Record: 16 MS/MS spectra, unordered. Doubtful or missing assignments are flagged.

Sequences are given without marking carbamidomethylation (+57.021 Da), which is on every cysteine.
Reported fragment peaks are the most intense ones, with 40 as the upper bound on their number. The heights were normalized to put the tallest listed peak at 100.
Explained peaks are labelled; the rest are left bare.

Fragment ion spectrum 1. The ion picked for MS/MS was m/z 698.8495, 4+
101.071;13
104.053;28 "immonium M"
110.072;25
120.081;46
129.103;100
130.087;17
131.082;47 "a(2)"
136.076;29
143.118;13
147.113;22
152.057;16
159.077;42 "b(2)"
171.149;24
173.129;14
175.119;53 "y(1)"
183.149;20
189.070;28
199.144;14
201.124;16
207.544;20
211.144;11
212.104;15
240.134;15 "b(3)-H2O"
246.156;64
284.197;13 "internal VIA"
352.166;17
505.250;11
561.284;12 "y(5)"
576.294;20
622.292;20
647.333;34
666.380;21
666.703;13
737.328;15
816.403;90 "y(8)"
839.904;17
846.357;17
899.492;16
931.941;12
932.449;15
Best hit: SAVGDTVIARPTGMTT(+79.97)PLKPSAPAMSR
Probability: 0.25
Alternatives: SAVGDT(+79.97)VIARPTGMTTPLKPSAPAMSR, 0.15; SAVGDTVIARPTGMT(+79.97)TPLKPSAPAMSR, 0.10; other, 0.50
Positional isomers that this scan does not fully resolve.
Neutral mass: 2791.369 Da

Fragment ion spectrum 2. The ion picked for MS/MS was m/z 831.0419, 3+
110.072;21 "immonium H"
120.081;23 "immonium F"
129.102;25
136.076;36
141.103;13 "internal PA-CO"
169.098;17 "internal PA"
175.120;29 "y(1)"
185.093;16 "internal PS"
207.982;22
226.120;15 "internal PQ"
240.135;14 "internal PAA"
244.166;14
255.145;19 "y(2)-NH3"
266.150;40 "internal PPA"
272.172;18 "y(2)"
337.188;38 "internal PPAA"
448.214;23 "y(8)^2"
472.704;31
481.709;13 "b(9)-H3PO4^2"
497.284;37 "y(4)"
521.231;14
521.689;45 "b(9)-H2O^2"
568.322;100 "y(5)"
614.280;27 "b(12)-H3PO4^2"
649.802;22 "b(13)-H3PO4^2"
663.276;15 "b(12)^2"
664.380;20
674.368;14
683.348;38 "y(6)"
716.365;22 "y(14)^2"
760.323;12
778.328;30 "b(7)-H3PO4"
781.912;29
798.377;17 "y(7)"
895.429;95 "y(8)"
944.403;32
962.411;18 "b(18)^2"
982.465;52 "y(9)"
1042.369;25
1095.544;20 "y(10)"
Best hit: (+42.01)-ASFHSHS(+79.97)PSPPAALSPDDAPQPR
Probability: 0.55
Alternatives: (+42.01)-ASFHS(+79.97)HSPSPPAALSPDDAPQPR, 0.30; (+42.01)-AS(+79.97)FHSHSPSPPAALSPDDAPQPR, 0.10; (+42.01)-ASFHSHSPS(+79.97)PPAALSPDDAPQPR, 0.05
Positional isomers that this scan does not fully resolve.
Neutral mass: 2490.104 Da

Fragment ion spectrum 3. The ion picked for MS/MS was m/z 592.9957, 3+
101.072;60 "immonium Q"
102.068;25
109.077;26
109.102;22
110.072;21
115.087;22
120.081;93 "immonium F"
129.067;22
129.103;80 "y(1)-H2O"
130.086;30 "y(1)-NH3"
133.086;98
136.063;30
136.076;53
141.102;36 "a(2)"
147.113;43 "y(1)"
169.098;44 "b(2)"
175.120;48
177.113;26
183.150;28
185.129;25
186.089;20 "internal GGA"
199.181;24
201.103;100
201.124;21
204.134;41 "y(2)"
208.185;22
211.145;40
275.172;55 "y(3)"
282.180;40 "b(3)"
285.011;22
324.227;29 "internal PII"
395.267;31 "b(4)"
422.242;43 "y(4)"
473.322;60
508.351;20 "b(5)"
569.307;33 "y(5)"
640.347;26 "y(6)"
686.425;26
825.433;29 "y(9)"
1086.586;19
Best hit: APIILQTSQGGAAFFAGK
Probability: 0.99
Alternatives: none
Modifications: none
Error: +4.6 ppm
Neutral mass: 1775.965 Da

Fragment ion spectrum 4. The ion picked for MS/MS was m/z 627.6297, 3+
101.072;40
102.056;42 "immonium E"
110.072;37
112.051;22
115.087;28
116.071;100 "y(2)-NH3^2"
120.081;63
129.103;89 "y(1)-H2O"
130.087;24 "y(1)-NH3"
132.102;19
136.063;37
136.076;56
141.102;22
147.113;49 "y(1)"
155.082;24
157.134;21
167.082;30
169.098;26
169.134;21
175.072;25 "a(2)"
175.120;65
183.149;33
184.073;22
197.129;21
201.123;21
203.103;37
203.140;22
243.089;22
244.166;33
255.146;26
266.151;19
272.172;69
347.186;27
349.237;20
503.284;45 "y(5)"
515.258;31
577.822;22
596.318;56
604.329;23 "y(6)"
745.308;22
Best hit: DSSELLS(+79.97)PTGPLTPASTK
Probability: 0.35
Alternatives: DSSELLSPT(+79.97)GPLTPASTK, 0.10; DSS(+79.97)ELLSPTGPLTPASTK, 0.05; DS(+79.97)SELLSPTGPLTPASTK, 0.05; other, 0.45
Positional isomers that this scan does not fully resolve.
Neutral mass: 1879.867 Da

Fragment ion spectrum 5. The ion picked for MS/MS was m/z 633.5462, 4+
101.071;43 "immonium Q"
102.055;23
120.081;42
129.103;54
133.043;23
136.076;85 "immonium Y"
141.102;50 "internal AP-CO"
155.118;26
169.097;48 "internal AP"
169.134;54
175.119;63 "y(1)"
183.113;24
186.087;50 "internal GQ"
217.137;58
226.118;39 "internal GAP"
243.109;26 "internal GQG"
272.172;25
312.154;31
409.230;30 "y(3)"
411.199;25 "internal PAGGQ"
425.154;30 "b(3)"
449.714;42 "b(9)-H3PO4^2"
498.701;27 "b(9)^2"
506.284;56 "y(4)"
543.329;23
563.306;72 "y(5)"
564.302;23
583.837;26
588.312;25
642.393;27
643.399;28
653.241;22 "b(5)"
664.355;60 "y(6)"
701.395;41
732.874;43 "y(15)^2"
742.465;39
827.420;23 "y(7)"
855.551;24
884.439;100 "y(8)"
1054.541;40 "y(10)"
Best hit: SRT(+79.97)PMTGQGAPAGGQGIGYTGPPHR
Probability: 0.70
Alternatives: S(+79.97)RTPMTGQGAPAGGQGIGYTGPPHR, 0.20
Positional isomers that this scan does not fully resolve.
Neutral mass: 2530.156 Da

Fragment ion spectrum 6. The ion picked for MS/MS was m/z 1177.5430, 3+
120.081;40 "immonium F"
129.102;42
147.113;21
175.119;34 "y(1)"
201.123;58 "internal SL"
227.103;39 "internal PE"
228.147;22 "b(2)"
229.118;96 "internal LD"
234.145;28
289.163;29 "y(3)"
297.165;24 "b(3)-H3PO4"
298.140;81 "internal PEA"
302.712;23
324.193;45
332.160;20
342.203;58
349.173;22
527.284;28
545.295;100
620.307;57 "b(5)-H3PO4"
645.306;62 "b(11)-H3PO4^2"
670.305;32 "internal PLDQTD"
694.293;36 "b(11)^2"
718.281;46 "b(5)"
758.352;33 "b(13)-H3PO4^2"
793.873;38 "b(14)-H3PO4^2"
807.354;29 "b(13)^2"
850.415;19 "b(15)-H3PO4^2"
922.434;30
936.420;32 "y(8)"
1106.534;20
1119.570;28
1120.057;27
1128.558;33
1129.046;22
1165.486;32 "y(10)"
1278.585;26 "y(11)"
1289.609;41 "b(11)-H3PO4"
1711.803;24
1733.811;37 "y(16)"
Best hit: RAS(+79.97)WHPLDQTDPEALPSASLLNDEQNFEGGR
Probability: 0.90
Alternatives: none
Modifications: phosphorylation on S3
Error: +4.9 ppm
Neutral mass: 3529.607 Da

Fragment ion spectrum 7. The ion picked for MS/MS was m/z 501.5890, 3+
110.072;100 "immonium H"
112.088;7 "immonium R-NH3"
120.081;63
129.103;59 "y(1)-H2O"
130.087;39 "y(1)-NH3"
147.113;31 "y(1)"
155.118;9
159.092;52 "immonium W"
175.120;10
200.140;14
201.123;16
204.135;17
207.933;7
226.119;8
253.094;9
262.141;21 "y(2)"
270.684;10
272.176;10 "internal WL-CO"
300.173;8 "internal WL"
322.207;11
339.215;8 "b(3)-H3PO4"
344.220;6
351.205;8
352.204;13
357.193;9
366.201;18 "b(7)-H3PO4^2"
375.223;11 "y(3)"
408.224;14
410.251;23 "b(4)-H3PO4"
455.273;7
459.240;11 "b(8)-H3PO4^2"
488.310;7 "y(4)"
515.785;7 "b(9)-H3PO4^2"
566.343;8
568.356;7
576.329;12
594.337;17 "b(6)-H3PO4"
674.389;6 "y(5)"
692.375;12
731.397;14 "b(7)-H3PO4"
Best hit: RLS(+79.97)APSHWLLDK
Probability: 0.80
Alternatives: RLSAPS(+79.97)HWLLDK, 0.15
Positional isomers that this scan does not fully resolve.
Neutral mass: 1501.745 Da

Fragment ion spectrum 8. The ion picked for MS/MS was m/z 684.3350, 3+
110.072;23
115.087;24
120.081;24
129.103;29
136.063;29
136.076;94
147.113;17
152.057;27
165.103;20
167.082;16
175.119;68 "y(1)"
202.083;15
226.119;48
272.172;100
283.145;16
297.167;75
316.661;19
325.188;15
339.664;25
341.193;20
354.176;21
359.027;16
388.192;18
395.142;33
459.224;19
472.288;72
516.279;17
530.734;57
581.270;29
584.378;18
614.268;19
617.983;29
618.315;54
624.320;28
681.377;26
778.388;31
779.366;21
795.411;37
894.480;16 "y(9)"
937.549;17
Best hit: NVPSS(+79.97)PAVLPDAPPPGATQR
Probability: 0.45
Alternatives: NVPS(+79.97)SPAVLPDAPPPGATQR, 0.15; other, 0.40
Positional isomers that this scan does not fully resolve.
Neutral mass: 2049.983 Da

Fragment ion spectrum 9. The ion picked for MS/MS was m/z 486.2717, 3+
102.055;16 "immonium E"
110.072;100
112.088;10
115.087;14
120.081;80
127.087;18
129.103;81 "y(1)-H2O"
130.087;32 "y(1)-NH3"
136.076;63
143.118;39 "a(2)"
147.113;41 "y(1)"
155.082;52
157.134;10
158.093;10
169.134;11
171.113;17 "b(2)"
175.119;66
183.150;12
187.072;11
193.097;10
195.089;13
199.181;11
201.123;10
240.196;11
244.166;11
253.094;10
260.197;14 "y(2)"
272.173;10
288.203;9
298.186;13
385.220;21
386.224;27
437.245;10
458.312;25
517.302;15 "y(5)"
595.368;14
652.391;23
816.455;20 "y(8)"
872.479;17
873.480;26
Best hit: GLLANTAGELADAIK
Probability: 0.90
Alternatives: none
Modifications: none
Error: -0.0 ppm
Neutral mass: 1455.793 Da

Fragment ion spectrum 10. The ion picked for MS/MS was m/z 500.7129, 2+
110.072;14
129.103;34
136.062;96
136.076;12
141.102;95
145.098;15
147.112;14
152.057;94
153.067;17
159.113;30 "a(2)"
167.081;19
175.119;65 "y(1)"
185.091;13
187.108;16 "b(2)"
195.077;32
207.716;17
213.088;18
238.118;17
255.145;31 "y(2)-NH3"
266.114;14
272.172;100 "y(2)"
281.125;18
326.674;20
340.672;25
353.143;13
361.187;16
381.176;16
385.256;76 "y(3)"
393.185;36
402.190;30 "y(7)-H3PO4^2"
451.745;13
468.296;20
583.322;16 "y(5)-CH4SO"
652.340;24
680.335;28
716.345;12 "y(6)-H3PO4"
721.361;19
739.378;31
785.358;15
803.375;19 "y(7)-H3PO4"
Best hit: VSS(+79.97)M(+15.99)DLPR
Probability: 0.98
Alternatives: none
Modifications: phosphorylation on S3 and oxidation on M4
Error: +1.6 ppm
Neutral mass: 999.411 Da

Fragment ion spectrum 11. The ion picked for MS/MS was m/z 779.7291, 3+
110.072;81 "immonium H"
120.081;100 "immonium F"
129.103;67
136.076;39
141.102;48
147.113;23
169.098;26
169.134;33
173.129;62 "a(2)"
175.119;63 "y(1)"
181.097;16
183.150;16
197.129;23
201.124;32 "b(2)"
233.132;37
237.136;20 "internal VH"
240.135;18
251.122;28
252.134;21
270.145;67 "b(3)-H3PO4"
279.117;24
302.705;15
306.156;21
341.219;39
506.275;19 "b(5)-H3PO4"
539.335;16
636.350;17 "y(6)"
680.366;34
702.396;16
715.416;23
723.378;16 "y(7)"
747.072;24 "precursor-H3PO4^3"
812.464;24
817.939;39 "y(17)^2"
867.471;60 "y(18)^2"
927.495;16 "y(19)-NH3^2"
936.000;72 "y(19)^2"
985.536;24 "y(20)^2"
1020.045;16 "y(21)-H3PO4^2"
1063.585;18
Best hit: SLS(+79.97)VHVTRPSVGSGIGSGFGSIR
Probability: 0.85
Alternatives: other, 0.15
Modifications: phosphorylation on S3
Error: +0.7 ppm
Neutral mass: 2336.165 Da

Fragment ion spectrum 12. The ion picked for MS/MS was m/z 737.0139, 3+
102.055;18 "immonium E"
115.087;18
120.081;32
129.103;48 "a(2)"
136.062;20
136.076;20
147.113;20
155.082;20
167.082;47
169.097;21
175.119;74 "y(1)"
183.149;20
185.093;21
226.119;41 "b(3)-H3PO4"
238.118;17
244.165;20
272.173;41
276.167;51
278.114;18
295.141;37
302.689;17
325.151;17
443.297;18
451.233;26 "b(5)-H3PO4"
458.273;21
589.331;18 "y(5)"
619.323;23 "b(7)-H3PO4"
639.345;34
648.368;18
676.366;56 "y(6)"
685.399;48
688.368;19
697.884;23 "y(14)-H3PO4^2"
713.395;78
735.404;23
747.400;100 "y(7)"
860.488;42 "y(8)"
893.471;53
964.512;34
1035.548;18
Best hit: GVS(+79.97)PQPAPS(+79.97)ASPLLASATIER
Probability: 0.50
Alternatives: GVS(+79.97)PQPAPSAS(+79.97)PLLASATIER, 0.40
Positional isomers that this scan does not fully resolve.
Neutral mass: 2208.020 Da

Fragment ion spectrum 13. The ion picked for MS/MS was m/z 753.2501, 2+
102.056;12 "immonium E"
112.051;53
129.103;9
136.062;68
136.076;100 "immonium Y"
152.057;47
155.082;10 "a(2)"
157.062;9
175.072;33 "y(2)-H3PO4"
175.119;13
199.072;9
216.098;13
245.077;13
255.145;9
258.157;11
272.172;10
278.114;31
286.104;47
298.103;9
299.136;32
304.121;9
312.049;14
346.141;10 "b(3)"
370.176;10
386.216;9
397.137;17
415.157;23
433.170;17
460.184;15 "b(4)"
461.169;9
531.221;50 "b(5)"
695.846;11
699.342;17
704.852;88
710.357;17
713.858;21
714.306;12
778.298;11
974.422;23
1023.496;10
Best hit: (-17.03)-QAYNAEADEEES(+79.97)S
Probability: 0.50
Alternatives: (-17.03)-QAYNAEADEEESS(+79.97), 0.40
Positional isomers that this scan does not fully resolve.
Neutral mass: 1504.486 Da

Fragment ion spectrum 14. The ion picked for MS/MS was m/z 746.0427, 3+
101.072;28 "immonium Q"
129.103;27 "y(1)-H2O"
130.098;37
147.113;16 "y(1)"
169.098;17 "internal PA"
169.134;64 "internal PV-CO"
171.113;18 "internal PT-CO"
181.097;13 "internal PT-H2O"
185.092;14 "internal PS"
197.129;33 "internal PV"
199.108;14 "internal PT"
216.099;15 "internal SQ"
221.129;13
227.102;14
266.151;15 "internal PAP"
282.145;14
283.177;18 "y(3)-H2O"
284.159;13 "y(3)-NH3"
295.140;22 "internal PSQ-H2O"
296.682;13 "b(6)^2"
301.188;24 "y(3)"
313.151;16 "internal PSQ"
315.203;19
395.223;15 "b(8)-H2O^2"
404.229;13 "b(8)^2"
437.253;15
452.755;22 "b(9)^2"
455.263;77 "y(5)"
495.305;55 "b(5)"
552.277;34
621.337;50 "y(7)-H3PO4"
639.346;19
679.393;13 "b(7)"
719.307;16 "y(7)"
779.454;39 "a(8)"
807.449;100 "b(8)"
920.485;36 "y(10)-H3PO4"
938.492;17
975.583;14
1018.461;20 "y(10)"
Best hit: GRLPAPSQPVSQPTTPS(+79.97)PGPGK
Probability: 0.70
Alternatives: GRLPAPSQPVSQPTT(+79.97)PSPGPGK, 0.15; other, 0.15
Positional isomers that this scan does not fully resolve.
Neutral mass: 2235.106 Da

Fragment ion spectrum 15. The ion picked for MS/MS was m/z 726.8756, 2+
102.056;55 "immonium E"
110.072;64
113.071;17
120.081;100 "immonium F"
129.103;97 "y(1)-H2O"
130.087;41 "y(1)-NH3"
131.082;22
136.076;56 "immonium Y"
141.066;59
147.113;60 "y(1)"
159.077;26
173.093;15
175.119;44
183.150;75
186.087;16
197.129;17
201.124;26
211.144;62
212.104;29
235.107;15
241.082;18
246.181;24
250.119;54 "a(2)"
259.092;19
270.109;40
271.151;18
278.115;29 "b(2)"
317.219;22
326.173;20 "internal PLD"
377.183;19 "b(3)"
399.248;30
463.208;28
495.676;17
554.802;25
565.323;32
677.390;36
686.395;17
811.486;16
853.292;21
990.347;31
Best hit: NYVPLDLASFGEK
Probability: 0.90
Alternatives: none
Modifications: none
Error: +4.8 ppm
Neutral mass: 1451.737 Da

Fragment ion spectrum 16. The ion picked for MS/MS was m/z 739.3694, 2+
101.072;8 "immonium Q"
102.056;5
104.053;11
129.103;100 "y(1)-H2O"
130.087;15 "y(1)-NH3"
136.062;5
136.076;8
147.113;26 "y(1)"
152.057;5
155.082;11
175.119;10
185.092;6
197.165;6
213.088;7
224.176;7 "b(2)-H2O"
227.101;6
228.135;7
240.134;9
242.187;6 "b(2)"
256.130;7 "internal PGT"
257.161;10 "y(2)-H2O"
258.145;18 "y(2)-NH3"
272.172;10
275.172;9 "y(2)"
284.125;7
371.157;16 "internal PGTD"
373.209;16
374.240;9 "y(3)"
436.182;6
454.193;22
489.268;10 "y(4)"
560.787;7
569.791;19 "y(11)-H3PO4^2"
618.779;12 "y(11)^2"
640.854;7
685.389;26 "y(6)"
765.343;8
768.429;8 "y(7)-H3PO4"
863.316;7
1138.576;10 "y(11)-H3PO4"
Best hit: KLPGTDT(+79.97)PVDVQK
Probability: 0.95
Alternatives: KLPGT(+79.97)DTPVDVQK, 0.05
Positional isomers that this scan does not fully resolve.
Modifications: phosphorylation on T7
Error: +1.2 ppm
Neutral mass: 1476.724 Da

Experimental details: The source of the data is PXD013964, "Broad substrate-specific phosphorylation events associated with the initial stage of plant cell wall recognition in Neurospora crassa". The sample was taken from Neurospora crassa. Digested with trypsin. The experiment used Q Exactive as its mass spectrometer.